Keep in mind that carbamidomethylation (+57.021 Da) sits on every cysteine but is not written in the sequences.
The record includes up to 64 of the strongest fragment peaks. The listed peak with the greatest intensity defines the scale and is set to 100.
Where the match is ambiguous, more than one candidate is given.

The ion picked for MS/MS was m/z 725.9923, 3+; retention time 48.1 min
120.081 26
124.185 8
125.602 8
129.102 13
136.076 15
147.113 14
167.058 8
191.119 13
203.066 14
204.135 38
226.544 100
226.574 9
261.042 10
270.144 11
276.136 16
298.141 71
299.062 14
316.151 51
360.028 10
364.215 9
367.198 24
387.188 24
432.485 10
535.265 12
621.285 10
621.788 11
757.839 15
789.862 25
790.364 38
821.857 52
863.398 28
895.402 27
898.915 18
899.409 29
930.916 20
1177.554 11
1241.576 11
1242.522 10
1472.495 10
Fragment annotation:
- 147.113: y1+
- 204.135: y2+
- 367.198: y3+
- 535.265: y9++
- 1241.576: y11+
- 621.285: y11++
- 757.839: y14++
- 821.857: y16++
- 895.402: y17++
- 930.916: y18++
- 203.066: b2+
- 316.151: b3+
- 387.188: b4+
- 129.102: y1-H2O+
- 789.862: y16-CH4SO++
- 863.398: y17-CH4SO++
- 898.915: y18-CH4SO++
- 298.141: b3-H2O+
- 276.136: internal-AFG
- 120.081: immonium F
- 136.076: immonium Y
- 621.788: y11++ isotope
- 790.364: y16-CH4SO++ isotope
- 899.409: y18-CH4SO++ isotope
Shortlist:
  DSIAFGAASDGDGDRNM[Oxidation]IYGK (99%)
Mods: oxidation on M17 | Elemental formula: C90H138N26O35S | Precursor mass error: +0.6 ppm | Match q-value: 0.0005 | Source protein: phosphoglucomutase (alpha-D-glucose-1,6-bisphosphate-dependent) (FOMPIDRAFT_1022996, S8EFE5) | Residues: 271-291 | Precursor neutral mass: 2174.955 Da | Termini: one end was not made by the enzyme

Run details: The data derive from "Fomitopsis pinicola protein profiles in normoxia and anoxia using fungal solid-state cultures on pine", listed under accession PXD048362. Biological source: Fomitopsis pinicola. Proteins were proteolysed with trypsin. Instrument for these spectra: Orbitrap Exploris 480.